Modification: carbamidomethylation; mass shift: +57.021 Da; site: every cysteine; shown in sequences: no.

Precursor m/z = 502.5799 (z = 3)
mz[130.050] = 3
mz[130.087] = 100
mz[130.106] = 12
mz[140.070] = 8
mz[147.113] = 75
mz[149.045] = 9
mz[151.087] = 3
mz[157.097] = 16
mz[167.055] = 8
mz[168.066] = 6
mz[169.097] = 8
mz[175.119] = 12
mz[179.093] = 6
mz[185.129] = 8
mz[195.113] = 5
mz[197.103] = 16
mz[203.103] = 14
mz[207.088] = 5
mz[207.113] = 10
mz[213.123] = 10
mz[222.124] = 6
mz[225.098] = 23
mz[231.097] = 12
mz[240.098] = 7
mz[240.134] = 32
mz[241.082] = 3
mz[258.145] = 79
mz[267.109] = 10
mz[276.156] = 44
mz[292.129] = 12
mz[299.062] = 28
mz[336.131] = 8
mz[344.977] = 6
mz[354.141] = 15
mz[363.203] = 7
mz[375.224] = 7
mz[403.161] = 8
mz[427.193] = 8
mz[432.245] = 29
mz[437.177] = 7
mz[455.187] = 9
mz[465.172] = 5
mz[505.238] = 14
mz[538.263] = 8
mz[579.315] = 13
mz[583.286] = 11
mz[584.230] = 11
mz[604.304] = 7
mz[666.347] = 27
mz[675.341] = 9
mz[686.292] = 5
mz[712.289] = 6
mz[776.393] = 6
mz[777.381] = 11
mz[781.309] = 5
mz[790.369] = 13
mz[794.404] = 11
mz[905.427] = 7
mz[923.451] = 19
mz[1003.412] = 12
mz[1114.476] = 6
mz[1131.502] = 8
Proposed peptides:
  KTESHEQSFGVEK (0.99)
Modified residues: none
Chemical formula: C64H100N18O24
Theoretical neutral mass: 1504.7158 Da
Error: +1.4 ppm
Intensity explained: 66%
Backbone bonds with an ion: 8 of 12
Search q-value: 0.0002
Source protein: Factor VII-activating protease (HABP2, A0A5F5PJC3)
Position in protein: 341-353
Identified fragments: y_1 at 147.113; y_2 at 276.156; y_3 at 375.224; y_4 at 432.245; y_5 at 579.315; y_6 at 666.347; y_7 at 794.404; y_8 at 923.451; b_5 at 583.286; b_10 at 1131.502; y_1-NH3 at 130.087; y_2-H2O at 258.145; y_7-H2O at 776.393; y_7-NH3 at 777.381; b_2-NH3 at 213.123; b_10-NH3 at 1114.476; internal-GV at 157.097; internal-SH-CO at 197.103; internal-TE-CO at 203.103; internal-SH-H2O at 207.088; internal-SH at 225.098; internal-TE at 231.097; internal-HE at 267.109; internal-SFG at 292.129; internal-ESH-H2O at 336.131; internal-ESH at 354.141; internal-TESH at 455.187
Looks chimeric with: VNDAVTNDR, charge 2, m/z 502.24; its peaks: y_1 at 175.119; y_4 at 505.238; y_5 at 604.304; y_6 at 675.341; y_7 at 790.369

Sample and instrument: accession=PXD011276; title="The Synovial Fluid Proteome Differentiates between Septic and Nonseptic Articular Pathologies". The sample analysed here came from Equus caballus. Recorded for this sample: material: synovial fluid; health: healthy; collection: post mortem, abattoir; extract: ProteoMiner low-abundance protein enrichment, on-bead tryptic digest. Digestion: trypsin. The mass spectrometer used for acquisition was Q Exactive.